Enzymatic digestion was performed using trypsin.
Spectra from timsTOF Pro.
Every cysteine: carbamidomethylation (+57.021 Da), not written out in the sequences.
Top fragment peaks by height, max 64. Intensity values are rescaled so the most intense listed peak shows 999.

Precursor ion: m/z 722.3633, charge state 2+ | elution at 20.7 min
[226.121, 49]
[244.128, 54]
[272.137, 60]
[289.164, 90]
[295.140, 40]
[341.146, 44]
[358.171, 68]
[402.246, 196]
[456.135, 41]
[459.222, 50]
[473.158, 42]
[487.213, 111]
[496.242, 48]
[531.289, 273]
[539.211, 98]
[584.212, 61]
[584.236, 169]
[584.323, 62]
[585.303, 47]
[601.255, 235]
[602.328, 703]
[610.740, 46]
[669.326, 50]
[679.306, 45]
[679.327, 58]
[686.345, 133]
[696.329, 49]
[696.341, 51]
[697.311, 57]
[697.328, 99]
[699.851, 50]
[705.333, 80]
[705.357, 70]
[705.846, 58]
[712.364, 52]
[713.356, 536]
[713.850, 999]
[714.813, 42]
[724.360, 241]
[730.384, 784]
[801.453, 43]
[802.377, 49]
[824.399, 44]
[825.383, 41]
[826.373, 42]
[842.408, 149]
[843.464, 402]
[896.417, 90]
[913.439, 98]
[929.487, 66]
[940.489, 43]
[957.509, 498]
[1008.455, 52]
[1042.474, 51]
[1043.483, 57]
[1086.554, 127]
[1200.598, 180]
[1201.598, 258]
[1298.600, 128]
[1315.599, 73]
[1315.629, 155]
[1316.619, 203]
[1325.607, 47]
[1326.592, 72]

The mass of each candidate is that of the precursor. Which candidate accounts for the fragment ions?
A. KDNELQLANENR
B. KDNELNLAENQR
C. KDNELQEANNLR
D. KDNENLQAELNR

Answer: D

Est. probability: 0.99
Ions assigned: 226.121 [b2-H2O], 244.128 [b2], 272.137 [y2-NH3], 289.164 [y2], 341.146 [b3-NH3], 358.171 [b3], 402.246 [y3], 459.222 [a4], 487.213 [b4], 531.289 [y4], 584.236 [b5-NH3], 584.323 [y5-H2O], 585.303 [y5-NH3], 601.255 [b5], 602.328 [y5], 696.329 [b6-H2O], 697.311 [b6-NH3], 712.364 [y6-H2O], 713.356 [p-H2O++], 713.850 [p-NH3++], 730.384 [y6], 824.399 [b7-H2O], 825.383 [b7-NH3], 842.408 [b7], 843.464 [y7], 896.417 [b8-NH3], 913.439 [b8], 940.489 [y8-NH3], 957.509 [y8], 1042.474 [b9], 1043.483 [b9 M+1], 1086.554 [y9], 1200.598 [y10], 1201.598 [y10 M+1], 1298.600 [y11-NH3], 1315.629 [y11]